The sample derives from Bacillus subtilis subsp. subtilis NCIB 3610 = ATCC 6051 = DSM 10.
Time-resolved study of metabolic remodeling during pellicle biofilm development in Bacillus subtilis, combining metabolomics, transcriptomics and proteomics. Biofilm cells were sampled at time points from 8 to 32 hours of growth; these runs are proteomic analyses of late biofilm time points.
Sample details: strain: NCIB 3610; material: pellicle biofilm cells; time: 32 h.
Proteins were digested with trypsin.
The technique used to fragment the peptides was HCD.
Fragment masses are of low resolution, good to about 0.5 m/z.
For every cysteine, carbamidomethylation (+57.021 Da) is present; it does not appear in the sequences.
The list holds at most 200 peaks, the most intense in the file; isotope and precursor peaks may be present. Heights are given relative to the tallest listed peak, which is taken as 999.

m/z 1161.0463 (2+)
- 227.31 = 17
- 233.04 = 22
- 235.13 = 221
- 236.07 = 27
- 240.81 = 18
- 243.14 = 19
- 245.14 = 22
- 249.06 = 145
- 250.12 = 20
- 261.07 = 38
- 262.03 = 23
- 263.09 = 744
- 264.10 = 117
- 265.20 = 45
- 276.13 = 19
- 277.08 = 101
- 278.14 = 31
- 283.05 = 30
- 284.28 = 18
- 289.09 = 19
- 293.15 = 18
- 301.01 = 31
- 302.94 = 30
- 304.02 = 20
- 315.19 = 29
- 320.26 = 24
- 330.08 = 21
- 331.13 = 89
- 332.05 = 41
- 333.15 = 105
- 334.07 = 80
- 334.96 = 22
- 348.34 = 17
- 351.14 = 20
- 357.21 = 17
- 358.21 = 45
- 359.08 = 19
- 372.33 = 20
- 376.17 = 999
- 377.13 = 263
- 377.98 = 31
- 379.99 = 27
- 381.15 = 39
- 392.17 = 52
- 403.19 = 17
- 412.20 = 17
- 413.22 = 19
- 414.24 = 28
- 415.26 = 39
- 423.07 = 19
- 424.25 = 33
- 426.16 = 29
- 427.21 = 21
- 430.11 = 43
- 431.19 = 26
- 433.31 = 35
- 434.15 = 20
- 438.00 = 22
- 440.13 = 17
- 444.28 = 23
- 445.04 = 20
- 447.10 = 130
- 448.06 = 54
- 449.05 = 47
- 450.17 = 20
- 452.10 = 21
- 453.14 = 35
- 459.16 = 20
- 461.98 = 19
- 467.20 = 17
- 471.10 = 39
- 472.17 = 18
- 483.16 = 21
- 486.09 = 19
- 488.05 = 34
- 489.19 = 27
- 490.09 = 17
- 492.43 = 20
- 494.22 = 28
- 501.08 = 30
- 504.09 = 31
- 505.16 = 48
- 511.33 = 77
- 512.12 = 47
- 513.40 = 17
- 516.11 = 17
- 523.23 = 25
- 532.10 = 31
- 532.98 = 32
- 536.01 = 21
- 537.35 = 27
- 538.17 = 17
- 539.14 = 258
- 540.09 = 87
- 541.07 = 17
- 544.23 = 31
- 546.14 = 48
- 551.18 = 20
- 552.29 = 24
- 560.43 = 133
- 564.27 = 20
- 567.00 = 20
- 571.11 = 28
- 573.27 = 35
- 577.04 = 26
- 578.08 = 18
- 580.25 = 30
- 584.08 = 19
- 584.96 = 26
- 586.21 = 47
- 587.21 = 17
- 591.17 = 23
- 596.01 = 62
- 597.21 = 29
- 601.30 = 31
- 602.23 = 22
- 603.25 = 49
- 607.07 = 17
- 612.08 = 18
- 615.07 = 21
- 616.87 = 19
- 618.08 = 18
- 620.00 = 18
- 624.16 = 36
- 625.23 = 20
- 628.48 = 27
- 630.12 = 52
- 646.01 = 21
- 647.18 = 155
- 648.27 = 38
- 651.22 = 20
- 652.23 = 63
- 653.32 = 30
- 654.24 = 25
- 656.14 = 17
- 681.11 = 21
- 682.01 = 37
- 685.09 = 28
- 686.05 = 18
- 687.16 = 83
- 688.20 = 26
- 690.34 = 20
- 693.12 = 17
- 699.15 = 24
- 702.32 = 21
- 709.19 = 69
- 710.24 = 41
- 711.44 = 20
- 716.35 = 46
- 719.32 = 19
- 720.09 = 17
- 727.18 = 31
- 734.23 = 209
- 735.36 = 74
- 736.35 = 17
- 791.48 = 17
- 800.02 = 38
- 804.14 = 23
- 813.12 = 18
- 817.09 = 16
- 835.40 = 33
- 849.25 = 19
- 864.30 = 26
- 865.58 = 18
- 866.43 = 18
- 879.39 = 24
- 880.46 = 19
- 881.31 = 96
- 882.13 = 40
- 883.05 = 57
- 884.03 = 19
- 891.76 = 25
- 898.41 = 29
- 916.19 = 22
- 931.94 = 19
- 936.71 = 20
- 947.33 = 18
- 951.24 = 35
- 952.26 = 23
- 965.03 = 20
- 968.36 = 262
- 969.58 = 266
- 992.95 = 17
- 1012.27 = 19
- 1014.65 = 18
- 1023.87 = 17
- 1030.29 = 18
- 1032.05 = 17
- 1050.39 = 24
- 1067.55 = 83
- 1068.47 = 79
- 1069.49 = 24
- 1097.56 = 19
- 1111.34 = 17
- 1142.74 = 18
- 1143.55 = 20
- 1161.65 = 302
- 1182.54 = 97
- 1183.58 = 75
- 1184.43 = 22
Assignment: DFLYIGMGNQDVSFSSLNGEK (prob. 0.99)
PTMs: none; Formula: C102H153N25O35S; Share of listed intensity explained: 43%; Bonds covered: 13 of 20; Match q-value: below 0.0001; Neutral mass: 2320.078 Da; Order taken from the database: D1-F2, G6-Q10, G19-K21
Peak identities:
* 376.17 = b3
* 263.09 = b2
* 377.13 = b3 isotope
* 968.36 = y9
* 539.14 = b4
* 235.13 = a2
* 734.23 = y7
* 647.18 = y6
* 560.43 = y5
* 447.10 = y4
* 333.15 = y3
* 1182.54 = y11
* 881.31 = y8
* 540.09 = b4 isotope
* 1067.55 = y10
* 1183.58 = y11 isotope
* 735.36 = y7 isotope
* 652.23 = b5
* 448.06 = y4 isotope
* 358.21 = b3-18
* 882.13 = y8 isotope
* 648.27 = y6 isotope
* 653.32 = b5 isotope
* 879.39 = b8-18